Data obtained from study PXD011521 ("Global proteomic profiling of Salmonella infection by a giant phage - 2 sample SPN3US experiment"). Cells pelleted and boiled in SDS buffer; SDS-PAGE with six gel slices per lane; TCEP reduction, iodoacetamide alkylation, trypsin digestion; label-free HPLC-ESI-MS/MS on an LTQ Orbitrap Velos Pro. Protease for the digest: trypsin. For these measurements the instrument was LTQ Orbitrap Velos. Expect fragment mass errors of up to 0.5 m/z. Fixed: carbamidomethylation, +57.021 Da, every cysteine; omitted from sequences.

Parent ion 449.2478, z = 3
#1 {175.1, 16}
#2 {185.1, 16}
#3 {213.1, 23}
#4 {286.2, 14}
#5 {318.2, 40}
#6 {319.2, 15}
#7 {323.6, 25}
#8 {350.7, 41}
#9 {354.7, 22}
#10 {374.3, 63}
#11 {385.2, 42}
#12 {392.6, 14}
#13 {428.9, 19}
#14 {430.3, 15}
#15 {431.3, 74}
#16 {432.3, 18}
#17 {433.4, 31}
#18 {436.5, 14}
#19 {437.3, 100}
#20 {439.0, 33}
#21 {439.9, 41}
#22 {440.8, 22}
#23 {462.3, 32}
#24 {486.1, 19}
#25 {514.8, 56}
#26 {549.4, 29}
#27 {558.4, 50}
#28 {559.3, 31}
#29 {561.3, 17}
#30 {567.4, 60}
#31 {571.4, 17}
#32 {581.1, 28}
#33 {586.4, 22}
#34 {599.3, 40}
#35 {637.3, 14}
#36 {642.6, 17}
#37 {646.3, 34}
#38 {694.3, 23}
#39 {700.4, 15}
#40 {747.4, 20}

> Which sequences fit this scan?
LVADSITSQLE[Methyl]R
How sure: 90%

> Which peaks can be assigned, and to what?
y_1 175.1
y_2 318.2
y_3 431.3
y_4 559.3
y_5 646.3
y_6 747.4
y_6++ 374.3
y_10++ 567.4
b_2 213.1
b_5 486.1
b_6 599.3
b_7 700.4
b_7++ 350.7
b_10++ 514.8
b_11++ 586.4
b_8-H2O++ 385.2
a_2 185.1
y_3 M+1 432.3

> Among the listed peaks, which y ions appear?
y1, y2, y3, y4, y5, y6 and y10.

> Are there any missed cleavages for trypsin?
None were missed.

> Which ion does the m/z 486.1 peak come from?
The peak at m/z 486.1 is assigned to b_5, which represents the first 5 residues (LVADS), charge 1+.

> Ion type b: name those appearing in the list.
b2, b5, b6, b7, b10 and b11.